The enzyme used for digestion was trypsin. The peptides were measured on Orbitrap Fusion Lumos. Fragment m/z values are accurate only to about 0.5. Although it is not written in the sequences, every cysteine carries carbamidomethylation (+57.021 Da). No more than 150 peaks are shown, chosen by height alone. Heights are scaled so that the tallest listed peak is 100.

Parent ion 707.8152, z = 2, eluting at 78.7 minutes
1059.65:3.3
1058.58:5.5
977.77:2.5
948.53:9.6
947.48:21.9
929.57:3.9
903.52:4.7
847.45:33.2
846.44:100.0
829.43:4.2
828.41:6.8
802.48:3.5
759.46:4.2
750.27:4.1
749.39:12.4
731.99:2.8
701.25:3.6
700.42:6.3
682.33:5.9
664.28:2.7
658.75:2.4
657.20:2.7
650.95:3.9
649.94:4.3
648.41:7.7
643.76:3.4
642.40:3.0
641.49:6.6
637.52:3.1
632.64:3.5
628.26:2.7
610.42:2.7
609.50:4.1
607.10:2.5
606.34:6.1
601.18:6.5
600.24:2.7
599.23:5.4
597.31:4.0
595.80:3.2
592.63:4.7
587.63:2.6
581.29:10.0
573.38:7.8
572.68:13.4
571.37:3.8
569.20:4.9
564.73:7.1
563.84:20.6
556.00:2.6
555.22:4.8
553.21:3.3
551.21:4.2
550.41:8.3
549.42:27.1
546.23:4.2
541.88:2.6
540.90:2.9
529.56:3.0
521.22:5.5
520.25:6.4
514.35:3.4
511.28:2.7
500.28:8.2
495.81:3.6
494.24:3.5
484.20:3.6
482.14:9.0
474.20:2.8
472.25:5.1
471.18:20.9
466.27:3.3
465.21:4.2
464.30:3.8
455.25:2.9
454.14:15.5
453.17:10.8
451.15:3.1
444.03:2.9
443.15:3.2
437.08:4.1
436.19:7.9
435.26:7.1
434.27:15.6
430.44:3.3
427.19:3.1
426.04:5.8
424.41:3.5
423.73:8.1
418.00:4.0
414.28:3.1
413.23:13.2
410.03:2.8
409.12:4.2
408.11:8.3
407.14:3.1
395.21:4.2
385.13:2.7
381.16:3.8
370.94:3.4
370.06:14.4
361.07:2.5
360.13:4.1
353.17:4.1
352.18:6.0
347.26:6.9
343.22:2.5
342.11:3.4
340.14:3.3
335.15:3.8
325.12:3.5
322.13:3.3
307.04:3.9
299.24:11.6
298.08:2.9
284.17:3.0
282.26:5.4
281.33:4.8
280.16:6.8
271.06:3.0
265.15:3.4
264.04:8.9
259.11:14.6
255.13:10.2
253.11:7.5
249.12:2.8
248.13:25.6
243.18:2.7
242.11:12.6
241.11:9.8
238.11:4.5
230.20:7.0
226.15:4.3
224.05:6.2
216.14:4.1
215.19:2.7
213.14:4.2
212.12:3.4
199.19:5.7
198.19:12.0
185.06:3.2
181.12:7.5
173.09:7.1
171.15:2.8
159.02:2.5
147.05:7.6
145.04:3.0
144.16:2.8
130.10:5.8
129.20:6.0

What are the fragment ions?
147.05 (y1), 248.13 (y2), 347.26 (y3), 434.27 (y4), 549.42 (y5), 749.39 (y7), 846.44 (y8), 423.73 (y8++), 947.48 (y9), 173.09 (b2), 340.14 (b3), 569.20 (b5), 828.41 (y8-H2O), 242.11 (b3-H3PO4), 322.13 (b3-H2O), 370.06 (b4-H3PO4), 451.15 (b4-NH3), 471.18 (b5-H3PO4), 145.04 (a2), 370.94 (b4-H3PO4 13C), 472.25 (b5-H3PO4 13C), 550.41 (y5 13C), 847.45 (y8 13C), 948.53 (y9 13C)

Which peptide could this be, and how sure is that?
DGS[Phospho]QTPTVDSVTK [99%]